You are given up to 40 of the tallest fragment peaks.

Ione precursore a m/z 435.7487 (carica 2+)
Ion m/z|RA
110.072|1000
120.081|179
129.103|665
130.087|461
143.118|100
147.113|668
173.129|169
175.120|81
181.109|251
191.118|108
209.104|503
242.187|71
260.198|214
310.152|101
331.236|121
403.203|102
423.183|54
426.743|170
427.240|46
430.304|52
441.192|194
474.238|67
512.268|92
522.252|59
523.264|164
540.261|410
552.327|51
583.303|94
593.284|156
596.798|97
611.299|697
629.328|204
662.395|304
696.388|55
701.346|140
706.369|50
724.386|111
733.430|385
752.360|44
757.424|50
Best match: HATMVALK - 0.99
Formula: C38H67N11O10S | Calculated mass: 869.4793 Da | Mass error: +4.1 ppm | Explained intensity: 83% | Protein: Small ribosomal subunit protein uS5 (rpsE, A0A1M6G9G6) | Location: 138-145 | Cleavage: one end was not made by the enzyme
Peak labels: 110.072 immonium H, 611.299 b6, 147.113 y1, 129.103 y1-H2O, 209.104 b2, 130.087 y1-NH3, 540.261 b5, 733.430 y7, 662.395 y6, 181.109 a2, 260.198 y2, 441.192 b4, 426.743 p-H2O++, 593.284 b6-H2O, 331.236 y3, 724.386 b7, 403.203 ATMV internal, 310.152 b3, 583.303 a6, 512.268 a5, 242.187 y2-H2O, 522.252 b5-H2O, 696.388 a7, 423.183 b4-H2O, 430.304 y4, 706.369 b7-H2O, 427.240 p-NH3++

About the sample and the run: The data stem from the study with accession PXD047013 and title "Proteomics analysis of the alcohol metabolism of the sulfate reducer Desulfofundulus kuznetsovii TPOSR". Sample species: Desulfofundulus sp. TPOSR. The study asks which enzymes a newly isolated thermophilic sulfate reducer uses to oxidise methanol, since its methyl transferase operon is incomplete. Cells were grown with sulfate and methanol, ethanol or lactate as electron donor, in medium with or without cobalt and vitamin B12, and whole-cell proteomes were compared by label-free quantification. Cleaved with trypsin. Fragment spectra were generated by HCD and measured on Orbitrap Exploris 480.